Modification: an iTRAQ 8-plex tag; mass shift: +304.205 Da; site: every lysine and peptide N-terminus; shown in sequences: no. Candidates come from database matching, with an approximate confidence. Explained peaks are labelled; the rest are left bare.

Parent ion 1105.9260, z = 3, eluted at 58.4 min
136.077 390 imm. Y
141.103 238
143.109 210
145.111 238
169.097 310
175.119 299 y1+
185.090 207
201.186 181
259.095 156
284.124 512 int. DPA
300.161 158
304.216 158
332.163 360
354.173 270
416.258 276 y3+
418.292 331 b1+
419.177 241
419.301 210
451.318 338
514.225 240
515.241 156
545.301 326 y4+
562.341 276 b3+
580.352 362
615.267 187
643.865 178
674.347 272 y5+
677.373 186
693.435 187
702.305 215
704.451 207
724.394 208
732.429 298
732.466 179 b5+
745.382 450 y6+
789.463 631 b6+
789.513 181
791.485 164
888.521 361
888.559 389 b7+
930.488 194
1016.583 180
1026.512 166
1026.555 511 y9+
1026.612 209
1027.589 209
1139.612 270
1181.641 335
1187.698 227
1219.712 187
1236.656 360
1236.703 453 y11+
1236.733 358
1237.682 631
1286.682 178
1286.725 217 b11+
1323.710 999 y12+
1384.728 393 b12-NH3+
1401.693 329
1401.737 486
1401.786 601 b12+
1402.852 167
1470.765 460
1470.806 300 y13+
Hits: {"LGSGIGVQGNVDPAYLFSPLPALAEEIQR": "very high, 99%"}
Modifications: only the fixed ones
Molecular formula: C143[13C]7H239N38[15N]O45
Monoisotopic mass: 3314.7817 Da
Error: -7.7 ppm
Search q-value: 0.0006
Species: Arachis hypogaea
Measured neutral mass: 3314.756 Da
Stretches of unproven order: G2-S3, G4-I5, Q8-V11, P13-L16, P19-L20, P21-L23, I27-Q28

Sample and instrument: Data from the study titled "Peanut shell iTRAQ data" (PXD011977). The sample under study is from Arachis hypogaea. Proteomic identification and quantitation of peanut shells under different treatment conditions. Samples were iTRAQ-labelled, pooled into two multiplexed sets, and each set was separated into high-pH reversed-phase fractions analysed by LC-MS/MS. The sample: run type: fraction series; material: shell; extract: high-pH reversed-phase peptide fraction; itraq channels: mixed treatment conditions. enzyme=trypsin. The peptides were measured on TripleTOF 5600.